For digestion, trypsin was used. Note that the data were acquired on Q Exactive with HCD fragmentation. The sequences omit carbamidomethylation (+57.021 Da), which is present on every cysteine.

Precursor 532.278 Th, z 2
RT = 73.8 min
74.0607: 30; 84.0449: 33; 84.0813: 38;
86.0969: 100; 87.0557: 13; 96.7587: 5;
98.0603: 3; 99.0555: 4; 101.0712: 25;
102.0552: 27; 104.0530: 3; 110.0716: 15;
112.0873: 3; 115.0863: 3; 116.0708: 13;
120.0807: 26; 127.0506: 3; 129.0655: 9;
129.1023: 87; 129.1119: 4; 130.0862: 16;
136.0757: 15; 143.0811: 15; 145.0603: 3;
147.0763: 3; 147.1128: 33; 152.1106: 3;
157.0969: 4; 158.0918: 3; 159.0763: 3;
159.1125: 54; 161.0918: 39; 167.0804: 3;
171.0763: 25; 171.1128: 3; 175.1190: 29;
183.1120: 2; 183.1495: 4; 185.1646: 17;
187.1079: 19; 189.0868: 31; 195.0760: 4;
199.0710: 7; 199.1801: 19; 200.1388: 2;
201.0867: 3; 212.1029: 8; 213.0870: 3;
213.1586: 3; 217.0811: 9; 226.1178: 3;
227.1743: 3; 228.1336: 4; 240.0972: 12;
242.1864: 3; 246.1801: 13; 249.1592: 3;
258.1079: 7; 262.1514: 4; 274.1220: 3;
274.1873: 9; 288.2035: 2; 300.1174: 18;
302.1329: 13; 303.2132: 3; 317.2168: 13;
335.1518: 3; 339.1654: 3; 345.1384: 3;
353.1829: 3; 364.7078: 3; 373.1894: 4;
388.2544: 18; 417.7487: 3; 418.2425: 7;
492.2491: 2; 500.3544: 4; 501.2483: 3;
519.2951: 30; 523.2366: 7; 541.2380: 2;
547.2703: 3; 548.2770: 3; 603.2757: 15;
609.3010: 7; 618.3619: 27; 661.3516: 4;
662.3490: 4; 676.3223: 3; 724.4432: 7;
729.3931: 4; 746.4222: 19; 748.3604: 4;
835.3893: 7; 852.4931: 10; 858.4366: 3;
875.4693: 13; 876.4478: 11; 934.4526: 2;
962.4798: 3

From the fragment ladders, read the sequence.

The 2+ precursor at m/z 532.278 corresponds to a neutral mass of 1062.541 Da.

y fragments, read from the C-terminus, starting with one water and one proton (19.018):
y1 147.1128: +128.0950 = K
y2 246.1801: +99.0673 = V
y3 317.2168: +71.0367 = A
y4 388.2544: +71.0376 = A
y5 519.2951: +131.0407 = M
y6 618.3619: +99.0668 = V
y7 746.4222: +128.0603 = Q
y8 875.4693: +129.0471 = E
Delta mass, final y ion to intact peptide (MH+): 188.08 = a gap that may be G + M, or S + T (this step gives no order)

So far the sequence reads <188.08>EQVMAAVK, with masses in place of the unread parts.

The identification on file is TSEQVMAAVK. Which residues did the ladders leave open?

The gap of 188.08 is TS, calculated 188.080.
The peptide's calculated mass is 1062.538 Da.

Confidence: confident, 99%
Peaks accounted for: {"a1": 74.0607, "imm E-H2O": 84.0449, "imm K-NH3": 84.0813, "imm Q": 101.0712, "imm E": 102.0552, "imm M": 104.0530, "y1-H2O": 129.1023, "y1-NH3": 130.0862, "y1": 147.1128, "a2": 161.0918, "b2-H2O": 171.0763, "b2": 189.0868, "y2": 246.1801, "MAA internal": 274.1220, "b3-H2O": 300.1174, "y3": 317.2168, "SEQ internal": 345.1384, "VMAA internal": 373.1894, "y4": 388.2544, "y5": 519.2951, "y6": 618.3619, "y7-NH3": 729.3931, "y7": 746.4222, "y8-NH3": 858.4366, "y8": 875.4693}